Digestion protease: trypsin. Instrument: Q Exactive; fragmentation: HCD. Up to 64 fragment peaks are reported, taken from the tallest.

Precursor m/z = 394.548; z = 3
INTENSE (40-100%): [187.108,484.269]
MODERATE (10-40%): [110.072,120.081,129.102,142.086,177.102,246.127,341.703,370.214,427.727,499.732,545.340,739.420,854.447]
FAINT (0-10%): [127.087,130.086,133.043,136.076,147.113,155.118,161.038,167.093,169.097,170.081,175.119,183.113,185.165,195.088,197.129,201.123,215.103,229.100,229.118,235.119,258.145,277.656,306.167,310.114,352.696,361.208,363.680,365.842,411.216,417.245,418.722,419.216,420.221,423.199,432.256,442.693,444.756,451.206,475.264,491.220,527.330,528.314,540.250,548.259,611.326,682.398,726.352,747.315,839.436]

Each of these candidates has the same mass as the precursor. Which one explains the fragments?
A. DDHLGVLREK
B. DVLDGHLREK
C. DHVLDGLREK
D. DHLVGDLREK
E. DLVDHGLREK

DVLDGHLREK, option B. Count the b and y ions that match: 3 for A, 11 for B, 3 for C, 3 for D and 8 for E.

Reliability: 99%
Peak labels: [(110.072, "Imm-H"), (129.102, "y1-H2O"), (130.086, "y1-NH3"), (147.113, "y1"), (167.093, "int(GH-CO)"), (187.108, "a2"), (195.088, "int(GH)"), (201.123, "int(LD-CO)"), (215.103, "b2"), (229.118, "int(LD)"), (258.145, "y2-H2O"), (310.114, "int(DGH)"), (341.703, "y5(2+)"), (361.208, "y6-H2O(2+)"), (370.214, "y6(2+)"), (418.722, "y7-H2O(2+)"), (419.216, "y7-NH3(2+)"), (423.199, "int(LDGH)"), (427.727, "y7(2+)"), (432.256, "y3"), (475.264, "y8-H2O(2+)"), (484.269, "y8(2+)"), (527.330, "y4-H2O"), (528.314, "y4-NH3"), (545.340, "y4"), (682.398, "y5"), (739.420, "y6"), (854.447, "y7")]